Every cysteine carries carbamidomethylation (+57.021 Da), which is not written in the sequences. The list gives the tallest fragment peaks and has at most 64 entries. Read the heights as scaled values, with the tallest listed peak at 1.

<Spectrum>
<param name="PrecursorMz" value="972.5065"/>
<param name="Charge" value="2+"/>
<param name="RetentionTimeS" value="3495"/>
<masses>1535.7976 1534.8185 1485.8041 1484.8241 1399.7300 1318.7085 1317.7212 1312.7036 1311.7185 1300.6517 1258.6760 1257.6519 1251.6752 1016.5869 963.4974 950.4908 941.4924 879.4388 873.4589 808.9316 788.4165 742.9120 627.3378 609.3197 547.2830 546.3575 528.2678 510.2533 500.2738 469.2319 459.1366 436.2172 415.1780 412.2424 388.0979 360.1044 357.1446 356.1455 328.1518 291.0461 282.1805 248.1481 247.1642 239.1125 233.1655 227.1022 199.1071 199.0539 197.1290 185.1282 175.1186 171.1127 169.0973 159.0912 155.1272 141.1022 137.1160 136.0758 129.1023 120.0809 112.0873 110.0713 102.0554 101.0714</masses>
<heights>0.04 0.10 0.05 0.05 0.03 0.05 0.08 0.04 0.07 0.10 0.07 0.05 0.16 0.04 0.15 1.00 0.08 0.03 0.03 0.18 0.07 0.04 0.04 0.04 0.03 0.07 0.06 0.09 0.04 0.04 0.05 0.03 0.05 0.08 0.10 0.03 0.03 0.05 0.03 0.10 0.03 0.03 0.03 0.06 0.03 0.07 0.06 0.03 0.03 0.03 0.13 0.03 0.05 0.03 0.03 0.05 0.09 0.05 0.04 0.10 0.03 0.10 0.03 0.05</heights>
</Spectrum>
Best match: TPESIVPIAPELQPSTSR with a sodium ion in place of a proton (+21.982 Da) (unlocalised) [40%] / none of these [60%]
Fragment annotation: 101.0714 [Q immonium], 102.0554 [E immonium], 112.0873 [R-NH3 immonium], 171.1127 [a2], 175.1186 [y1], 199.1071 [b2], 282.1805 [internal PIA], 328.1518 [b3], 415.1780 [b4], 500.2738 [a5], 510.2533 [b5-H2O], 528.2678 [b5], 547.2830 [y5], 609.3197 [b6-H2O], 627.3378 [b6], 788.4165 [y7], 808.9316 [y15^2+], 873.4589 [y16^2+], 963.4974 [p-H2O^2+], 1251.6752 [b12-H2O], 1300.6517 [y12-NH3], 1399.7300 [y13-NH3]

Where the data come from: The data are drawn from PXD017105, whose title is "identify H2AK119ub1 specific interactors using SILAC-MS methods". The sample analysed here came from Homo sapiens. The sample: strain: HEK293T; material: nuclear extract pull-down; extract: mononucleosome pull-down, in-gel digest; bait: H2AK119ub1 mononucleosome and unmodified H2A mononucleosome mixed. The digesting enzyme was trypsin. Setup: Q Exactive, HCD.